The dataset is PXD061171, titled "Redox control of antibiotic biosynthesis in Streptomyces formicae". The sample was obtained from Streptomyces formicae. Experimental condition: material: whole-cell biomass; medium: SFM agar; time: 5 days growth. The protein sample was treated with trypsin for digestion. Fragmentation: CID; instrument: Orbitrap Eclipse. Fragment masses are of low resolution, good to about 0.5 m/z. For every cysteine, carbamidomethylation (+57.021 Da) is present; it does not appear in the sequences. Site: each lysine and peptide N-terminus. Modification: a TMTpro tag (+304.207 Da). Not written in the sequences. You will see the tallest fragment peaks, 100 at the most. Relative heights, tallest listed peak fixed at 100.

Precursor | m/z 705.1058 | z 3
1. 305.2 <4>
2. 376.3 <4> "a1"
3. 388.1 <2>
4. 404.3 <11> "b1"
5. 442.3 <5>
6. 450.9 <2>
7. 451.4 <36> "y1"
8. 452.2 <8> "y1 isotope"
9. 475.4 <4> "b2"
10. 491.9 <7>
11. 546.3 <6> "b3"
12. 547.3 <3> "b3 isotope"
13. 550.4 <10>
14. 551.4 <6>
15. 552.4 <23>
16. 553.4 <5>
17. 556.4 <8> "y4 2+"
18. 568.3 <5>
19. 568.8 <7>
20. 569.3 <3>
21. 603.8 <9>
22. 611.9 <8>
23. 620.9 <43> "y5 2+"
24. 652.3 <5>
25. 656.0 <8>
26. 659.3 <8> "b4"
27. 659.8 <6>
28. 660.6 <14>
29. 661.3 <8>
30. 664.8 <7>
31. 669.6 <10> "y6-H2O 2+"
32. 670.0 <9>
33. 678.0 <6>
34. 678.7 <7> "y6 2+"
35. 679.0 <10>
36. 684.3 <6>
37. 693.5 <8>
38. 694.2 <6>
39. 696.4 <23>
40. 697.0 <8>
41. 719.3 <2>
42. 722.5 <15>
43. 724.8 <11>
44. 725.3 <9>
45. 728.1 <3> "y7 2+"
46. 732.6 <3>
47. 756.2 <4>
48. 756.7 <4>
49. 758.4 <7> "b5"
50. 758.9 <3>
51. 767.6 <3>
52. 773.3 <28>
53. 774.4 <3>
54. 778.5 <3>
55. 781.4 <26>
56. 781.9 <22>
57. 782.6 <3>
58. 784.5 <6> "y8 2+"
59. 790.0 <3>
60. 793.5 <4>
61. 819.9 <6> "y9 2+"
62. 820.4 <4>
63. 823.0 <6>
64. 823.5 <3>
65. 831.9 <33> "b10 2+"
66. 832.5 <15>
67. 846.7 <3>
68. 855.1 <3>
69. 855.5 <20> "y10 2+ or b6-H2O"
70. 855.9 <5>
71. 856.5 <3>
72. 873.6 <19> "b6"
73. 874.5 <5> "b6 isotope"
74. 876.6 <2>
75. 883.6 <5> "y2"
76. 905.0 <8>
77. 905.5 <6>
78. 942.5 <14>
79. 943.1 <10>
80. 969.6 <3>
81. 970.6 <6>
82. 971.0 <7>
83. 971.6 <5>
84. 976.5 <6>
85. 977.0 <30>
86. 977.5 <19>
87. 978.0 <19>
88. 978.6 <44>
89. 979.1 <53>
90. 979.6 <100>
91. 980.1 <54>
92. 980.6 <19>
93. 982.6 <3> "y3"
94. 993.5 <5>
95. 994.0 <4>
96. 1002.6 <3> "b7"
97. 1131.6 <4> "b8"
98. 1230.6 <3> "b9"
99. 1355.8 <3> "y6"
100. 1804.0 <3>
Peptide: VAALVDEEVKK, very high
Calculated mass: 2112.2976 Da; Explained intensity: 25%; Bond coverage: 10 of 10; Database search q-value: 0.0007; Protein: ATP-dependent zinc metalloprotease FtsH (ftsH, A0ABY3WJ13); Species: Streptomyces formicae; Measured neutral mass: 2112.296 Da